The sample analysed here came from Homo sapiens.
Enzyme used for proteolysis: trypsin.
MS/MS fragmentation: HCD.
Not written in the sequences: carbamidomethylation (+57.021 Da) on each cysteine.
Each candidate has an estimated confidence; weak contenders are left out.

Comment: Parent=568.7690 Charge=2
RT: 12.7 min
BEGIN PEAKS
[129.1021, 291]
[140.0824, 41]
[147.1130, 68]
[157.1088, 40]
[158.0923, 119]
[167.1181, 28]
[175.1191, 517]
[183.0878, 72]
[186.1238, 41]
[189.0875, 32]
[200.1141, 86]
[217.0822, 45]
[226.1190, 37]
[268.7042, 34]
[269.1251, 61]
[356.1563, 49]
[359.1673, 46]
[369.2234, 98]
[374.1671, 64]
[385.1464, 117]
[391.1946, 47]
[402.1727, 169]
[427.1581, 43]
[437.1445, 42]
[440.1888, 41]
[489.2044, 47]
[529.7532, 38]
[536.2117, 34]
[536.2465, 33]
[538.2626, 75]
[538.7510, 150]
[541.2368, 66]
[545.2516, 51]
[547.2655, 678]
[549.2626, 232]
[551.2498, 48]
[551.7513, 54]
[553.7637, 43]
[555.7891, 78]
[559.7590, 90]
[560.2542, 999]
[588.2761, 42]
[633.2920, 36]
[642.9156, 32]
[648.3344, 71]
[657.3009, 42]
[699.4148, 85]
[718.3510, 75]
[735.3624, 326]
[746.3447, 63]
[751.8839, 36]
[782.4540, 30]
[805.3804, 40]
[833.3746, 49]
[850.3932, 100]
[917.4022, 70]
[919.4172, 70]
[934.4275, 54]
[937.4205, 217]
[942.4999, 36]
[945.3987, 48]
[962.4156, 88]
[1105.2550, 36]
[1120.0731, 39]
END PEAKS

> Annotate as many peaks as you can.
175.1191: y1 +R
391.1946: y3 +SE
549.2626: y5 +SA
648.3344: y6 +V
735.3624: y7 +S
850.3932: y8 +D
937.4205: y9 +S
200.1141: b1 +[Carbamyl]-R
402.1727: b3 +SD
489.2044: b4 +S
588.2761: b5 +V
746.3447: b7 +SA
833.3746: b8 +S
962.4156: b9 +E
157.1088: y1-H2O
158.0923: y1-NH3
374.1671: y3-NH3
919.4172: y9-H2O
385.1464: b3-NH3
657.3009: b6-H2O
945.3987: b9-NH3
718.3510: a7
805.3804: a8
934.4275: a9
559.7590: prec-H2O++
560.2542: prec-NH3++
189.0875: internal SE-CO
217.0822: internal SE

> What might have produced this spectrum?
[Carbamyl]-RSDSVSASER
Estimated probability: 99%
Could also be: none close

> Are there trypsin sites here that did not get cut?
Cleavage was missed after R1, for a total of 1.